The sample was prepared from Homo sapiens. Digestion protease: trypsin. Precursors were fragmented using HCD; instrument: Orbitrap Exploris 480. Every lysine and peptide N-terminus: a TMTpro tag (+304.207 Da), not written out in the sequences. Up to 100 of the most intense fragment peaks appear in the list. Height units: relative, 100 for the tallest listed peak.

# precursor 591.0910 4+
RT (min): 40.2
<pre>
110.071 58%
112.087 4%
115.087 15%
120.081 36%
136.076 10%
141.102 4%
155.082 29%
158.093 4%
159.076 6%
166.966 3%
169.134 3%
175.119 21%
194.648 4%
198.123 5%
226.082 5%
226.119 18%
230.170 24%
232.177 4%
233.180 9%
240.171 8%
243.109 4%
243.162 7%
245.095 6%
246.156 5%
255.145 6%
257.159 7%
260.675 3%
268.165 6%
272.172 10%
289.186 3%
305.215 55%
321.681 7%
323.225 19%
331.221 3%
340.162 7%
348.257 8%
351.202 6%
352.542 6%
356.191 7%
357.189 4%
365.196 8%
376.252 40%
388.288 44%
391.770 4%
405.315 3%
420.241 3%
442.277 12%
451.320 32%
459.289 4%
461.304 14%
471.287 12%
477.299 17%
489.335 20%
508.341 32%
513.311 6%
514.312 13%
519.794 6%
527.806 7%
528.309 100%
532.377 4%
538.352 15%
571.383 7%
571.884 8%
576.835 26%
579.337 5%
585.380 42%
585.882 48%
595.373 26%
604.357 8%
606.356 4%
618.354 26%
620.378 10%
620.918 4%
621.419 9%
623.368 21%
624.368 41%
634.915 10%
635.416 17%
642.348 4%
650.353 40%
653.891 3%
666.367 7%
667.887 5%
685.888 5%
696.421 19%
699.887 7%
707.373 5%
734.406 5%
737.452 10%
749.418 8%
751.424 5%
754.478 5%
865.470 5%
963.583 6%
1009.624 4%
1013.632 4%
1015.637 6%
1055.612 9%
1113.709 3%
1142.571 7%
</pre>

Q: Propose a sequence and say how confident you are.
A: RVHLMNPM[Oxidation]VPGLTGSK (almost certain)

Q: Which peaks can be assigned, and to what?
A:
- b6++, 528.309
- imm(H), 110.071
- intact tag, 305.215
- b8++, 650.353
- y1, 451.320
- b7++, 576.835
- y3, 595.373
- y4, 696.421
- y2, 538.352
- b5++, 471.287
- b6, 1055.612
- b9++, 699.887
- PGL internal, 268.165
- b6+++, 352.542
- y7, 963.583
- b6-NH3++, 519.794
- imm(R-NH3), 112.087
- y2-H2O++, 260.675
- y3-H2O++, 289.186

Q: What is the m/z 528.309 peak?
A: At m/z 528.309 the ion is b6++, which denotes the first 6 residues (RVHLMN), charge 2+.

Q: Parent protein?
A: Tyrosine--tRNA ligase, cytoplasmic (YARS1, P54577), residues 207 to 222.

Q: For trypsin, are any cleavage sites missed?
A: The peptide has 1, after R1.

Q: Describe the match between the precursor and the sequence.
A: Compared with the calculated m/z (591.0902), the error amounts to +1.3 ppm.